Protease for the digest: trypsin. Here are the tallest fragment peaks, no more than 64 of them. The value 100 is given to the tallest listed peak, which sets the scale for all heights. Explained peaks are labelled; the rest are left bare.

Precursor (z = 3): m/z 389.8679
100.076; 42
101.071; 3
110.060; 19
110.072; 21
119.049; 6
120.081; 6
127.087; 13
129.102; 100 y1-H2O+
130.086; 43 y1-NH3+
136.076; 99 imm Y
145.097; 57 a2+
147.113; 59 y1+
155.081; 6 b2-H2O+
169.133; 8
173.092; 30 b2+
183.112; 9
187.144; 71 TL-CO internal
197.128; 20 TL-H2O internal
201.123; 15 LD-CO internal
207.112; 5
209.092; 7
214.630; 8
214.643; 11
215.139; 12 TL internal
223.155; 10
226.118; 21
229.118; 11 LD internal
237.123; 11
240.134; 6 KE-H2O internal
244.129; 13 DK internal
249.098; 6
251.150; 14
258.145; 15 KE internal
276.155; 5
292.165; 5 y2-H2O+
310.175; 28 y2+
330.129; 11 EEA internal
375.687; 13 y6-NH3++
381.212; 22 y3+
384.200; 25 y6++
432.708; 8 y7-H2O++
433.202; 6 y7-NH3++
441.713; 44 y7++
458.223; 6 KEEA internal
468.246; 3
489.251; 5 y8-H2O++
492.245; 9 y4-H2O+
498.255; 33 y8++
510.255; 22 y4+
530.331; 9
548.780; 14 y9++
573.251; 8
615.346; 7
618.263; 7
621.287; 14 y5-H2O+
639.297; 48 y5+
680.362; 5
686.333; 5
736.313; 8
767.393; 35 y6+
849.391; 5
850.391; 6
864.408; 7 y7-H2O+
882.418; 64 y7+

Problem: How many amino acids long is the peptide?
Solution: Peptide length = 10 residues.

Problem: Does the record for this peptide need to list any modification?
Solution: Negative.

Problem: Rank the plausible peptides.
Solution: ATLDKEEAYK, probability 0.99